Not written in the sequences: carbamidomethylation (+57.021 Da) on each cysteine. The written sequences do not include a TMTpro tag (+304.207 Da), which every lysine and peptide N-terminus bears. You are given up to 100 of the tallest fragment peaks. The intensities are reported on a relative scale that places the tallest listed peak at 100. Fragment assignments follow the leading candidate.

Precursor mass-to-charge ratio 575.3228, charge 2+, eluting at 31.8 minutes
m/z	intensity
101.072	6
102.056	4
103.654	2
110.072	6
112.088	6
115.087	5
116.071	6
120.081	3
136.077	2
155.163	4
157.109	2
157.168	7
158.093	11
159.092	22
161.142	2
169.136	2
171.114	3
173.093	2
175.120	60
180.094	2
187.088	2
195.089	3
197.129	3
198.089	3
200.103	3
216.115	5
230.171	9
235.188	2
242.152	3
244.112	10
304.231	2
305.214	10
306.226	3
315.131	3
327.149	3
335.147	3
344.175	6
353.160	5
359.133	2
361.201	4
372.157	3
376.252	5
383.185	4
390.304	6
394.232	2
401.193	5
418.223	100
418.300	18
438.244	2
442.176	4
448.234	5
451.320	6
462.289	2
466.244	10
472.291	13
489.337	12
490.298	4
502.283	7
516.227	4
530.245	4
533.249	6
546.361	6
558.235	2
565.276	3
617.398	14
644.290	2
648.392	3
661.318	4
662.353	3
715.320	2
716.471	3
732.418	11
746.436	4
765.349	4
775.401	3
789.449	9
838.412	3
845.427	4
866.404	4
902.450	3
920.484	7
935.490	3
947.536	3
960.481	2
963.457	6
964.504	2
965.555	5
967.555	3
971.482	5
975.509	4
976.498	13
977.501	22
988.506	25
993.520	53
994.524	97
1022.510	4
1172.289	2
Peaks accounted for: 101.072 imm. Q, 112.088 imm. R-NH3, 157.109 y1-H2O, 158.093 y1-NH3, 159.092 imm. W, 175.120 y1, 305.214 intact tag, 315.131 internal AQD, 344.175 y2-NH3, 361.201 y2, 390.304 a1, 401.193 y3-NH3, 418.223 y3, 418.300 b1, 489.337 b2, 516.227 y4-NH3, 533.249 y4, 617.398 b3, 644.290 y5-NH3, 661.318 y5, 715.320 y6-NH3, 732.418 b4, 789.449 b5
Suggested sequence: LAQDGWR [0.99]
Molecular formula: C45[13C]7H81N13[15N]2O14 | Cleavages seen: 6 of 6 | Protein match: Alpha-N-acetylgalactosaminidase (Naga, Q9QWR8) | Location: 62-68 | Species: Mus musculus | Observed mass: 1148.631 Da

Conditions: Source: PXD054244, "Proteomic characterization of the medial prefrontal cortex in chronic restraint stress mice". The sample comes from Mus musculus. Sample details: material: medial prefrontal cortex. Digestion of the proteins employed trypsin. Source instrument: Orbitrap Fusion Lumos.